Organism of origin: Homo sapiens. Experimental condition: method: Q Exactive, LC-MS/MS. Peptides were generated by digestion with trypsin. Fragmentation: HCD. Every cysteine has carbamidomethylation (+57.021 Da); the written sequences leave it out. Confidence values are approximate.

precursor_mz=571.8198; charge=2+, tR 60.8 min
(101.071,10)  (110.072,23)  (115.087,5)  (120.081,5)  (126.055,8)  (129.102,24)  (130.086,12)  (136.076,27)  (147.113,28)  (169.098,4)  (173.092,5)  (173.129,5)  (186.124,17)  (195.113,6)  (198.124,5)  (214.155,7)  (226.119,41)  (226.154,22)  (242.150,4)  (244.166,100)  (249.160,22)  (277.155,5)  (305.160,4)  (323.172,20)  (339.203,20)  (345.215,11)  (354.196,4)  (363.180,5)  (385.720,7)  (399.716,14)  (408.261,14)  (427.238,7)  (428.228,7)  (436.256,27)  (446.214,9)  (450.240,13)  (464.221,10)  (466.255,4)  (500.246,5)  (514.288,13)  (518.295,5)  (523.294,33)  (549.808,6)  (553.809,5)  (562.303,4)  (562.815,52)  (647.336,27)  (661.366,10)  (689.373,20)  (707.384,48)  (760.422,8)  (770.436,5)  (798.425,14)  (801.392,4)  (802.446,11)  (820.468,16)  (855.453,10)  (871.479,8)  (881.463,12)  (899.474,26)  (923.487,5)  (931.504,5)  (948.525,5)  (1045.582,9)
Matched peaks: 147.11 = y1, 244.17 = y2, 345.22 = y3, 707.38 = y7, 354.20 = y7 2+, 820.47 = y8, 948.53 = y9, 1045.58 = y10, 523.29 = y10 2+, 195.11 = b2, 323.17 = b3, 436.26 = b4, 661.37 = b7, 798.43 = b8, 399.72 = b8 2+, 899.47 = b9, 450.24 = b9 2+, 129.10 = y1-H2O, 130.09 = y1-NH3, 226.15 = y2-H2O, 689.37 = y7-H2O, 931.50 = y9-NH3, 466.26 = y9-NH3 2+, 514.29 = y10-H2O 2+, 305.16 = b3-H2O, 881.46 = b9-H2O, 408.26 = a4, 770.44 = a8, 871.48 = a9, 562.82 = parent-H2O 2+, 169.10 = internal PA, 198.12 = internal PQ-CO, 214.16 = internal QL-CO, 226.12 = internal PQ, 242.15 = internal QL, 339.20 = internal PQL, 363.18 = internal PAGH, 101.07 = imm(Q), 110.07 = imm(H)
Top candidate: PPQLPAGHTPK
Assignment confidence: very strong
Could also be: none in contention
Molecular formula: C52H83N15O14; Theoretical neutral mass: 1141.6244 Da; Intensity explained: 75%; Source protein: Epoxide hydrolase 1 (EPHX1, P07099); Location: 132-142; Precursor neutral mass: 1141.625 Da